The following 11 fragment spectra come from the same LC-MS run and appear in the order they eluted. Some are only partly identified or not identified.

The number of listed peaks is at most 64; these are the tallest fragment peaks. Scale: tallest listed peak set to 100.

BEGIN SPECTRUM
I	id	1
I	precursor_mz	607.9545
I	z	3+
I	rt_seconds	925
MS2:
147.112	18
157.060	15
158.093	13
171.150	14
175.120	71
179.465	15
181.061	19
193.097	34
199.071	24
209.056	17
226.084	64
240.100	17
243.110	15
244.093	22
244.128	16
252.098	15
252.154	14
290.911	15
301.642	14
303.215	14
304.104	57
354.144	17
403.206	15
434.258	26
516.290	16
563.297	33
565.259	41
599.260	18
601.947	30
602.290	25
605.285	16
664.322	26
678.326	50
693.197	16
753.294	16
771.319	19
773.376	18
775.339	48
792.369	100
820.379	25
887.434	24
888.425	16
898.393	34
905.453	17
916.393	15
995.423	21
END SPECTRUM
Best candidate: ENADKTEQINDEMKR as its M+1 isotope (99%)
Observed mass: 1820.842 Da (M+1 peak)
Ion assignments: y1 (175.120); y2 (303.215); y3 (434.258); y4 (563.297); y5 (678.326); y6 (792.369); y7 (905.453); b2 (244.093); b8 (916.393); y1-NH3 (158.093); y6-NH3 (775.339); y7-H2O (887.434); y7-NH3 (888.425); b2-H2O (226.084); b7-NH3 (771.319); b8-H2O (898.393); p-NH3³⁺ (601.947); internal DK (244.128)

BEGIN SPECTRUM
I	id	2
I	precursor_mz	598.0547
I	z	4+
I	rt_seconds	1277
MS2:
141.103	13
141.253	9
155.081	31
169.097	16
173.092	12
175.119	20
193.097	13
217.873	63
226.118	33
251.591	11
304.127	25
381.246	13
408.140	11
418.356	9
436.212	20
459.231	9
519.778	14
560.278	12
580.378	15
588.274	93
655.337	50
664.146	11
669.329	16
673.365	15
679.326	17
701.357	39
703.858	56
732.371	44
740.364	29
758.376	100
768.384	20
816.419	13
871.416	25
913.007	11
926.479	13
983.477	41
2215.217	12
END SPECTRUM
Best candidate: RGSTGEIGPAGPP(ox)GPP(ox)GLRGNP(ox)GSR (30%)
Observed mass: 2388.190 Da
Ion assignments: y1 (175.119); y13²⁺ (655.337); y14²⁺ (703.858); y15²⁺ (732.371); y17²⁺ (816.419); b5 (459.231); b6 (588.274); b7 (701.357); b8 (758.376); b10 (926.479); b11 (983.477); b4-NH3²⁺ (193.097); b8-H2O (740.364); a6 (560.278); a7 (673.365); internal PA-CO (141.103); internal GP (155.081); internal PA (169.097); internal GPA (226.118)

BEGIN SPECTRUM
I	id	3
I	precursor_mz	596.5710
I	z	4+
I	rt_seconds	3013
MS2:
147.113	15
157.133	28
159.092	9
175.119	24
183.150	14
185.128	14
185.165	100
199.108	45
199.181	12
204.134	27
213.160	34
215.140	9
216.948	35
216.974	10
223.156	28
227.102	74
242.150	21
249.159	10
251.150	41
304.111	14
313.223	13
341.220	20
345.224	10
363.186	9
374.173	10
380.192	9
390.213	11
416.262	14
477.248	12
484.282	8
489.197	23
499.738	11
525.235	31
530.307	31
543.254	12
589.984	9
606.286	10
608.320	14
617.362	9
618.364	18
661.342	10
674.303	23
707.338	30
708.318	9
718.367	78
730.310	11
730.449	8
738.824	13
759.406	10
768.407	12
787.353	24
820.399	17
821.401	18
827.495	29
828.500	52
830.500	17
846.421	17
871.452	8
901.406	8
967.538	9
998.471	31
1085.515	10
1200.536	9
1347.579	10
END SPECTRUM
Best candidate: LRGIRVLPEFDSPGHTESWGK as its M+2 isotope (90%)
Observed mass: 2382.255 Da (M+2 peak)
Ion assignments: y1 (147.113); y2 (204.134); y3 (390.213); y4 (477.248); y5 (606.286); y6 (707.338); y8 (901.406); y9 (998.471); y9²⁺ (499.738); y10 (1085.515); y10²⁺ (543.254); y11 (1200.536); y12 (1347.579); y12²⁺ (674.303); y13²⁺ (738.824); y14²⁺ (787.353); y14³⁺ (525.235); y13-NH3²⁺ (730.310); internal PEF (374.173); internal PEFD (489.197); imm. W (159.092)

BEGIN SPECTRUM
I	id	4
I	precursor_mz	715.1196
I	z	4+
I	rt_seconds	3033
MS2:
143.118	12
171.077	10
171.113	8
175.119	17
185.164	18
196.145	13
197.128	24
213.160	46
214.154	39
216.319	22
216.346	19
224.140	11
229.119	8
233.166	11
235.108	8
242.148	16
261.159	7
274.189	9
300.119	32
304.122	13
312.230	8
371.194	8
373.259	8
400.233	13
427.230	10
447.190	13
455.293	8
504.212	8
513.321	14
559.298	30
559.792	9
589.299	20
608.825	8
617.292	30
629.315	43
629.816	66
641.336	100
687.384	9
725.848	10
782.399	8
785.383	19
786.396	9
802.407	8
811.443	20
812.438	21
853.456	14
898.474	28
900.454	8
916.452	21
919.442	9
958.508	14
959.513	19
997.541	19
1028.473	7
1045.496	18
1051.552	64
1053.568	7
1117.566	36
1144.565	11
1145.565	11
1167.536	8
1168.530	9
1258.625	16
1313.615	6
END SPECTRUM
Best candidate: QLPTATPDKTEVTGDHIPTPQDLPQR as its M+2 isotope (90%)
Observed mass: 2856.449 Da (M+2 peak)
Ion assignments: y1 (175.119); y3 (400.233); y4 (513.321); y7 (853.456); y7²⁺ (427.230); y9 (1051.552); y21³⁺ (782.399); b2 (242.148); b10 (1053.568); b12²⁺ (641.336); b2-H2O (224.140); a2 (214.154); internal PTAT (371.194)

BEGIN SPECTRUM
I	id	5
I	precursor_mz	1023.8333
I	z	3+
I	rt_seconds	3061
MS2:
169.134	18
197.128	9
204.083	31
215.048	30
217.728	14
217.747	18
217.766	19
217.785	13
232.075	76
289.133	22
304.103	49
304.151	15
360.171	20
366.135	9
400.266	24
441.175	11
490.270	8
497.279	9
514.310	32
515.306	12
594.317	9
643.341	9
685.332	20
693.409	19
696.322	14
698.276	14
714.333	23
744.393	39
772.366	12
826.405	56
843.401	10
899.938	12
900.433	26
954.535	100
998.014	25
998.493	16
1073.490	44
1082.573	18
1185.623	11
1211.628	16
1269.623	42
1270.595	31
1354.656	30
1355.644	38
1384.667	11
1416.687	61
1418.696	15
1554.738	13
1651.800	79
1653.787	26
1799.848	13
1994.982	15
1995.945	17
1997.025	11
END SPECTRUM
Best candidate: AC(cam)KPDLSAETPVFPGNGDEQPLTENPRK as its M+2 isotope (99%)
Observed mass: 3068.478 Da (M+2 peak)
Ion assignments: y3 (400.266); y4 (514.310); y5 (643.341); y6 (744.393); y8 (954.535); y10 (1211.628); y14 (1554.738); y15 (1651.800); y15²⁺ (826.405); y16²⁺ (899.938); y18 (1994.982); y18²⁺ (998.014); y25²⁺ (1354.656); y26²⁺ (1418.696); b2 (232.075); b3 (360.171); b6 (685.332); b7 (772.366); b8 (843.401); b10 (1073.490); b12 (1269.623); b13 (1416.687); y4-NH3 (497.279); a2 (204.083); internal PV-CO (169.134); internal PV (197.128); internal C(cam)K (289.133); internal PGNGD (441.175); y16²⁺+i (900.433)

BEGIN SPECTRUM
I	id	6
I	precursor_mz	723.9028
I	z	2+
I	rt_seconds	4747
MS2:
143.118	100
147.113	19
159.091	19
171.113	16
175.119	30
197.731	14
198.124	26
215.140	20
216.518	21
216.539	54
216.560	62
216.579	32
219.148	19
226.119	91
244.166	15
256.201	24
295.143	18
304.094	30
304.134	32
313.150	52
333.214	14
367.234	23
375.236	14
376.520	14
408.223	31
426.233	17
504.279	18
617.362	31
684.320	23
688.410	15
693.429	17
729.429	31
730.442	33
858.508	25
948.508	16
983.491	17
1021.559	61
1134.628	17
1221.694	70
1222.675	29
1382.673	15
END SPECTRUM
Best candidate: PQSIYQLIEISR (99%)
Error: +2.2 ppm; Observed mass: 1445.791 Da; Specificity: one end was not made by the enzyme
Ion assignments: y1 (175.119); y3 (375.236); y4 (504.279); y5 (617.362); y6 (730.442); y7 (858.508); y8 (1021.559); y10 (1221.694); b2 (226.119); b3 (313.150); b4 (426.233); b3-H2O (295.143); b4-H2O (408.223); a2 (198.124)

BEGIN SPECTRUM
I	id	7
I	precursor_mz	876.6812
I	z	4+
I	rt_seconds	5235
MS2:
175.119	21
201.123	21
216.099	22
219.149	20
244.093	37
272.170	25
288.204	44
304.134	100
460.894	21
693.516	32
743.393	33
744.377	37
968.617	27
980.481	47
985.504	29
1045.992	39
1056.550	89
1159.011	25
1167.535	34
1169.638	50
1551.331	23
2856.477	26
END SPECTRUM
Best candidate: LKETVGDLEAINEMN(deam)DELQENARETELELR as its M+1 isotope (80%); else LKETVGDLEAINEMNDELQENARETELELR as its M+2 isotope (5%)
A deamidated peptide is hard to tell from a heavier isotope of the unmodified one.
Observed mass: 3502.696 Da (M+1 peak)
Ion assignments under the best match: y1 (175.119); y2 (288.204); y12²⁺ (744.377); y16²⁺ (980.481); y17²⁺ (1045.992); y19²⁺ (1167.535); b7 (743.393); b9 (985.504); b10 (1056.550); b11 (1169.638); y19-NH3²⁺ (1159.011); internal TV (201.123); internal NE-CO (216.099); internal NE (244.093)

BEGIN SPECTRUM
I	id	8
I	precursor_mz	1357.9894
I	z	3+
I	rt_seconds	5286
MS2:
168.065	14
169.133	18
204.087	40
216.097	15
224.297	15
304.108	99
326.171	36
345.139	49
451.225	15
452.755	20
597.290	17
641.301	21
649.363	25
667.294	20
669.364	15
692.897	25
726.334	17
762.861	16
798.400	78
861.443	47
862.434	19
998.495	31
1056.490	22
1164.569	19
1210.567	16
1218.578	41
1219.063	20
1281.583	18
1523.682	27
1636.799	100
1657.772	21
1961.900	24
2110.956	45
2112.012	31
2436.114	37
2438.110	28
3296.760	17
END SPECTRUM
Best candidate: (cam)-TGEKPVEPEQELEIPVEPEDISEVDLDHPDLFQNK (40%)
Observed mass: 4070.946 Da
Ion assignments: y5 (649.363); y7 (861.443); y8 (998.495); y18 (2110.956); y21 (2436.114); y21²⁺ (1218.578); b2 (216.097); b3 (345.139); b6 (669.364); b7 (798.400); b11 (1281.583); b11²⁺ (641.301); b14 (1636.799); b6-H2O²⁺ (326.171); internal PVEPED (667.294)

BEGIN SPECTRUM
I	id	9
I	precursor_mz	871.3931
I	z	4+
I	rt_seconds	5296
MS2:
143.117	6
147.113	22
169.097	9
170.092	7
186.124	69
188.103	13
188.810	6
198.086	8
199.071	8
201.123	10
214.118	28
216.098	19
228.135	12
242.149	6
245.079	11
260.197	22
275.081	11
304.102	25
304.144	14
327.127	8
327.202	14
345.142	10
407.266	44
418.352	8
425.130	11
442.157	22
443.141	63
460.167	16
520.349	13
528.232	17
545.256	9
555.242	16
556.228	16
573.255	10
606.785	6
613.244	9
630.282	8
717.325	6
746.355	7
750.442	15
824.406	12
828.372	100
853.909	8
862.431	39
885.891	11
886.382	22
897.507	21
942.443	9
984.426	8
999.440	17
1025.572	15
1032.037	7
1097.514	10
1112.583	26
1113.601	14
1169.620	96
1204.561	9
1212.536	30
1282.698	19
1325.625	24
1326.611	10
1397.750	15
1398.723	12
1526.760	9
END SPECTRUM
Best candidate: NVLTC(cam)HVC(cam)LDIC(cam)NIDPSC(cam)GFGSWRPSFRD (90%)
Error: +0.3 ppm; Observed mass: 3481.543 Da; Specificity: one end was not made by the enzyme
Ion assignments: y14²⁺ (828.372); y15²⁺ (885.891); y16²⁺ (942.443); y17²⁺ (999.440); b2 (214.118); b3 (327.202); b7 (824.406); b8 (984.426); b9 (1097.514); b10 (1212.536); b10²⁺ (606.785); b11 (1325.625); y9-H2O²⁺ (545.256); a2 (186.124)

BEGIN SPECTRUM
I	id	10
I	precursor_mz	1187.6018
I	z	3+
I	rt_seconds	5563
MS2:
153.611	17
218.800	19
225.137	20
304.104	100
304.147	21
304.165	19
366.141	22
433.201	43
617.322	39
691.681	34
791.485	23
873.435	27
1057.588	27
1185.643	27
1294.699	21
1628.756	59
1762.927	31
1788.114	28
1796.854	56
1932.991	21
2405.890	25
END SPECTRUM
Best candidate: KLEMSELLLQQFSSQPAPDSSQQLQQALEER as its M+2 isotope (90%)
Observed mass: 3559.784 Da (M+2 peak)
Ion assignments: y2 (304.165); y3 (433.201); y5 (617.322); y7 (873.435); y14 (1628.756); y16 (1796.854); b9 (1057.588); b10 (1185.643)

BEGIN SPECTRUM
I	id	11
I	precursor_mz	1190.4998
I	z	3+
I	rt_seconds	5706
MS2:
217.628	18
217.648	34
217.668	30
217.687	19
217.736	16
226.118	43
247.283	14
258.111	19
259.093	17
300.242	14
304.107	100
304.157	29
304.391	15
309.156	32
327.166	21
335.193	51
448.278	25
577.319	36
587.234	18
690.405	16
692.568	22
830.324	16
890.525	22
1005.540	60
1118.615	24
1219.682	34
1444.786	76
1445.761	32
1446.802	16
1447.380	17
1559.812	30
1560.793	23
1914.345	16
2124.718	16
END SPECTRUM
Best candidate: EAEGAEEGGAEDEDDDEEMDPQTIDSLIELSTK as its M+2 isotope (90%)
Observed mass: 3568.478 Da (M+2 peak)
Ion assignments: y3 (335.193); y4 (448.278); y5 (577.319); y6 (690.405); y8 (890.525); y9 (1005.540); y10 (1118.615); y11 (1219.682); y13 (1444.786); y14 (1559.812); b6 (587.234); b9 (830.324); internal PQ (226.118); internal AEG (258.111); internal EE (259.093); internal PQT-H2O (309.156); internal PQT (327.166)

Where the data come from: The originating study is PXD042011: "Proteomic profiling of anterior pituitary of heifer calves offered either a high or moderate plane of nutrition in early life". The sample is from Bos taurus. Sample conditions: material: anterior pituitary; time: 21 weeks of age. Proteins were proteolysed with trypsin. Note that the data were acquired on Q Exactive HF with HCD fragmentation.